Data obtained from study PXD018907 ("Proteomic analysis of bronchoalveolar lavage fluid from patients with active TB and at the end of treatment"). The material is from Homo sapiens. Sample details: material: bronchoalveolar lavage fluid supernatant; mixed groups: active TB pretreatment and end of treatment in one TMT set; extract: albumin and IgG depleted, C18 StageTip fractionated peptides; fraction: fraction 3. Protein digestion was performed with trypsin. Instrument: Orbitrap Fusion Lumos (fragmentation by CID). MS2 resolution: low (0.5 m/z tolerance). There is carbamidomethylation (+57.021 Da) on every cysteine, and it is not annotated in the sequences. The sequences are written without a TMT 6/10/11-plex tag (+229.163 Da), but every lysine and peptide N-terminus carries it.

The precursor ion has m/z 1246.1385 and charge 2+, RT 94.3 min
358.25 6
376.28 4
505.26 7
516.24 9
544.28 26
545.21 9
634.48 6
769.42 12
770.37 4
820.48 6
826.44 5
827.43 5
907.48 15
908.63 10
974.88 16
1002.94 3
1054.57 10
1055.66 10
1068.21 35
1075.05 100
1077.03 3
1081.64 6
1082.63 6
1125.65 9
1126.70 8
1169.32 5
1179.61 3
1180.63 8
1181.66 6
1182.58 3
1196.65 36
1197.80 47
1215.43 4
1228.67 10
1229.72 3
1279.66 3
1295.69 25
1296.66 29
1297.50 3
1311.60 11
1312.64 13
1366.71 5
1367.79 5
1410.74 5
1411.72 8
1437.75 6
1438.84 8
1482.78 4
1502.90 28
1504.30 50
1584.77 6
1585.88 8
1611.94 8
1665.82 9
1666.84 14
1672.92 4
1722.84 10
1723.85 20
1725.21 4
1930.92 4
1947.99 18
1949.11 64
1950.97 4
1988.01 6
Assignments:
376.28,y_1
505.26,y_2
634.48,y_3
820.48,y_4
907.48,y_5
1054.57,y_6
1125.65,y_7
1196.65,y_8
1311.60,y_9
1410.74,y_10
1665.82,y_13
1722.84,y_14
1947.99,y_16
974.88,y_16^2+
544.28,b_2
769.42,b_4
826.44,b_5
1081.64,b_8
1180.63,b_9
1295.69,b_10
1366.71,b_11
1437.75,b_12
1584.77,b_13
1179.61,y_8-NH3
1930.92,y_16-NH3
516.24,a_2
545.21,b_2 iso1
770.37,b_4 iso1
908.63,y_5 iso1
1181.66,b_9 iso1
1367.79,b_11 iso1
First choice: QWPQGPSAVDAAFSWEEK, probability 99%
Molecular formula: C109[13C]8H169N25[15N]2O33; Mass error: +1.6 ppm; Bond coverage: 13 of 17; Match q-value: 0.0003; Source protein: Hemopexin (HPX, P02790); Taxon: Homo sapiens; Cleavage: one end was not made by the enzyme; Order not fixed by the main ion series: Q1-W2, P3-Q4, P6-A8